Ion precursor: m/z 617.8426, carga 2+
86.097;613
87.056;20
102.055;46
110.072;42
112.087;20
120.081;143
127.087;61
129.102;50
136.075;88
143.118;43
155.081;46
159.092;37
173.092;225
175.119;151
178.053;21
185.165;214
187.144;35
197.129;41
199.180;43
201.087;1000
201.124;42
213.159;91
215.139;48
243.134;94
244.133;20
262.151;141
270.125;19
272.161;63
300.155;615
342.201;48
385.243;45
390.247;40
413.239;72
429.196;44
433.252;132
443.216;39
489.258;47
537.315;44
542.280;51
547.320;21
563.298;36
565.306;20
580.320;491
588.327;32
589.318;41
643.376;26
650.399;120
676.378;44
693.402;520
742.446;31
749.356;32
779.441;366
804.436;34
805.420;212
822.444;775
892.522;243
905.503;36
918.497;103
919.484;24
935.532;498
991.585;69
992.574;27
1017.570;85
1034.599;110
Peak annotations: 175.119 y1, 262.151 y2, 433.252 y3, 580.320 y4, 693.402 y5, 822.444 y6, 935.532 y7, 1034.599 y8, 201.087 b2, 300.155 b3, 413.239 b4, 542.280 b5, 563.298 y4-NH3, 676.378 y5-NH3, 804.436 y6-H2O, 805.420 y6-NH3, 918.497 y7-NH3, 1017.570 y8-NH3, 173.092 a2, 272.161 a3, 385.243 a4, 185.165 internal VI-CO, 213.159 internal VI, 215.139 internal IE-CO, 243.134 internal IE, 342.201 internal EVI, 86.097 immonium L/I, 102.055 immonium E, 112.087 immonium R-NH3, 120.081 immonium F
Best match: AEVIELFK[+43.0058]SR
How sure: 0.90
Modified residues: carbamylation on K8
Elemental formula: C55H91N15O17
Monoisotopic mass: 1233.6717 Da
Explained intensity: 78%
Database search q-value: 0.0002
Taxon: Pseudomonas aeruginosa
Neutral mass: 1233.671 Da

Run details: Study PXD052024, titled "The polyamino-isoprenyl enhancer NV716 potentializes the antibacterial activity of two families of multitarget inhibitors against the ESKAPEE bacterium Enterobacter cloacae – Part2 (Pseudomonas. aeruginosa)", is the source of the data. The sample derives from Pseudomonas aeruginosa BWHPSA046. Conditions of this sample: strain: PAO1; material: total cell lysate; extract: streptavidin enrichment of desthiobiotin-clicked proteins. Cleaved with trypsin. The experiment used Q Exactive Plus as its mass spectrometer. Note that fragments of known charge are reported as if singly charged.